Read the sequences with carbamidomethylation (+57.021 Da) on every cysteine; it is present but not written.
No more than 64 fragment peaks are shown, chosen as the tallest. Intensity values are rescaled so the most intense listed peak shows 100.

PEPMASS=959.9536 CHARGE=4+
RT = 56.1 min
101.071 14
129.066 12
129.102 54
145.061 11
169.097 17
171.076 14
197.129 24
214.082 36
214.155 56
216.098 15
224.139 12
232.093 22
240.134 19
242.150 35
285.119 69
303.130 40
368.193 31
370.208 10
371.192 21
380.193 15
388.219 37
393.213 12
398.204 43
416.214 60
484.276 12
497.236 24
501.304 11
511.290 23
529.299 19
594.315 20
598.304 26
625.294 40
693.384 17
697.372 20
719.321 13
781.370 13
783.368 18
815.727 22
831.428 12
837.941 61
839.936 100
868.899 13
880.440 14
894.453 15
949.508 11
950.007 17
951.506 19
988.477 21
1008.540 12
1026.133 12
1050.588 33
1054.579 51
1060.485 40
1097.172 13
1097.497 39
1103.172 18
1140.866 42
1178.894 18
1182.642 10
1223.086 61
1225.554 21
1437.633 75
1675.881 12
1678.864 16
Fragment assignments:
- 101.071: immonium Q
- 129.102: y1-18
- 145.061: b2
- 214.082: b3-18
- 216.098: int. GSA
- 232.093: b3
- 285.119: b4-18
- 303.130: b4
- 388.219: a5
- 398.204: b5-18
- 416.214: b5
- 501.304: a6
- 511.290: b6-18
- 529.299: b6
- 719.321: y14^2
- 781.370: y8
- 783.368: y15^2
- 815.727: y23^3
- 894.453: y9
- 988.477: y19^2
- 1060.485: y30^3
- 1103.172: y31^3
- 1140.866: y32^3
- 1223.086: y23^2
- 1225.554: y12
- 1437.633: y14
Proposed peptide: SGSALLQSQSSTEDPKDEPAELKPDSEDLSSQSSASK selected as M+1 (0.90)
Calculated mass: 3834.7767 Da | Cleavages seen: 13 of 36 | Organism: Homo sapiens | Measured neutral mass: 3835.785 Da (M+1 peak) | Residues the ladder does not order: S1-G2, S8-D14, P15-E18, P19-L22, P24-D25, S26-D28, S30-K37

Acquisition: The sample under study is from Homo sapiens. Sample details: strain: SH-SY5Y; material: cells; genotype: tetracycline-inducible TrkA expression, induced; treatment: NGF, unstimulated control (SILAC mix); method: Q Exactive, triple SILAC labelling; extract: whole proteome, fractionated; silac time points: 0, 24, 48 h; fraction: F2. Proteins were digested with trypsin. The method of fragmentation was HCD.